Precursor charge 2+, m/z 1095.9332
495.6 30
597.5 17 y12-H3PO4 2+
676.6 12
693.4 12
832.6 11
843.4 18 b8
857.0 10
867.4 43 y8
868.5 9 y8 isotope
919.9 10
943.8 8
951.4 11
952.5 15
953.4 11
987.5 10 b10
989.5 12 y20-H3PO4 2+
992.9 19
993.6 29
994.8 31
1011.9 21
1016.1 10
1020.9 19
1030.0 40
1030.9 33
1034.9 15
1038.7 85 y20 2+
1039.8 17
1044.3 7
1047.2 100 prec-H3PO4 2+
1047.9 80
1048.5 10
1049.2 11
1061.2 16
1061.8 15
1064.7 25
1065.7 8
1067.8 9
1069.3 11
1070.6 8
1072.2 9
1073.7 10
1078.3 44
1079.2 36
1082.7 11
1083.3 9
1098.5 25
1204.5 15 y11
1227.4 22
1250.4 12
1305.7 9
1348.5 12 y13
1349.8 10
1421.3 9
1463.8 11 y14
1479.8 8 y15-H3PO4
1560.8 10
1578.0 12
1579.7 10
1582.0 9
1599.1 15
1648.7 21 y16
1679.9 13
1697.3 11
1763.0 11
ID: DGQQNANDGSIGS(+79.97)PM(+15.99)QSSSSK
Certainty: 95%
Runners-up: none
Modifications: phosphorylation on S13 and oxidation on M15
Monoisotopic mass: 2189.8532 Da
Taxon: Arabidopsis thaliana
Neutral mass: 2189.852 Da
Order taken from the database: G2-N5, A6-N7, G9-S10, I11-S13, P14-K21

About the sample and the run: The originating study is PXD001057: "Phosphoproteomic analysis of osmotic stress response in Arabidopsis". Sample source (organism): Arabidopsis thaliana. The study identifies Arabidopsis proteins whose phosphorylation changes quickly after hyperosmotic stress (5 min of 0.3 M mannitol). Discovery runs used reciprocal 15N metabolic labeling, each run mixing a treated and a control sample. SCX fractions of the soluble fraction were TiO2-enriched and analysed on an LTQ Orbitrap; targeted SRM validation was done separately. Recorded for this sample: strain: Columbia-0; genotype: wild type; time: 10 d growth, 5 min treatment; medium: modified Murashige and Skoog liquid medium with 1% sucrose; extract: soluble fraction, phosphopeptides enriched by TiO2; fraction: SCX fraction 5. Spectra from LTQ Orbitrap. Fragment m/z values are accurate only to about 0.5.